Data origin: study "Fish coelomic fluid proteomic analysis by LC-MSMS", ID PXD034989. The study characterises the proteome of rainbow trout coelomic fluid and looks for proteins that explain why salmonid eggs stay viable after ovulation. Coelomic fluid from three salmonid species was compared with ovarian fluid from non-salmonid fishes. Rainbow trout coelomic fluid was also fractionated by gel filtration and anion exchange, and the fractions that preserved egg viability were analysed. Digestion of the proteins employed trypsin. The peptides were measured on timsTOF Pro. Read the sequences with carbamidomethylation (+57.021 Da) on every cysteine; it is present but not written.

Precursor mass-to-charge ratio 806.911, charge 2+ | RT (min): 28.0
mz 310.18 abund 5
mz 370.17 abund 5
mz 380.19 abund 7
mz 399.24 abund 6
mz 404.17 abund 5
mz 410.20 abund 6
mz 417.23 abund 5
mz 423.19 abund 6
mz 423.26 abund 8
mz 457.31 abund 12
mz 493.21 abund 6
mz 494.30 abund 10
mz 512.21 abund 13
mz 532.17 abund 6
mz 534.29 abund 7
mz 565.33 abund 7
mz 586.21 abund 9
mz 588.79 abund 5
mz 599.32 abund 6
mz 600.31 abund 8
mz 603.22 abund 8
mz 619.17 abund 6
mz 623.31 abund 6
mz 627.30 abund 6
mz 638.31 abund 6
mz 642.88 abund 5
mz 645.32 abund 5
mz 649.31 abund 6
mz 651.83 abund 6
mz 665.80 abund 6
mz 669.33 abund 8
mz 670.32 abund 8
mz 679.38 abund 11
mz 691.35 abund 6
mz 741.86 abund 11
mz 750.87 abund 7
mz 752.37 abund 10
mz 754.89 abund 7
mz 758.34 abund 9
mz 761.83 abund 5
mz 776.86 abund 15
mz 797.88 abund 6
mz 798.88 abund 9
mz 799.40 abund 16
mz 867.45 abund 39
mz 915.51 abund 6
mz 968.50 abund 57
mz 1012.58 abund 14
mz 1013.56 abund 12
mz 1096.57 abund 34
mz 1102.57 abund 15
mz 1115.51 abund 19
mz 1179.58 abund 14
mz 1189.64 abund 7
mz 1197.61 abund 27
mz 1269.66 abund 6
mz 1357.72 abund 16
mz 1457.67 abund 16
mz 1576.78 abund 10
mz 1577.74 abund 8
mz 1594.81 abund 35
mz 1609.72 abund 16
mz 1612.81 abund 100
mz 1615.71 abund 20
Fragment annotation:
310.18 y2 +YK
423.26 y3 +I
494.30 y4 +A
565.33 y5 +A
679.38 y6 +N
867.45 y8 +ST
968.50 y9 +T
1096.57 y10 +Q
1197.61 y11 +T
645.32 b7
1179.58 y11-H2O
669.33 y13-H2O 2+
741.86 y15-NH3 2+
1612.81 prec
404.17 internal TSTN
Sequence: LGSSATQTSTNAAIYK
ID confidence: secure
Other candidates: none in contention
Mods: none | Theoretical neutral mass: 1611.8104 Da | Measured neutral mass: 1611.807 Da | Order taken from the database: L1-A5, S9-T10, Y15-K16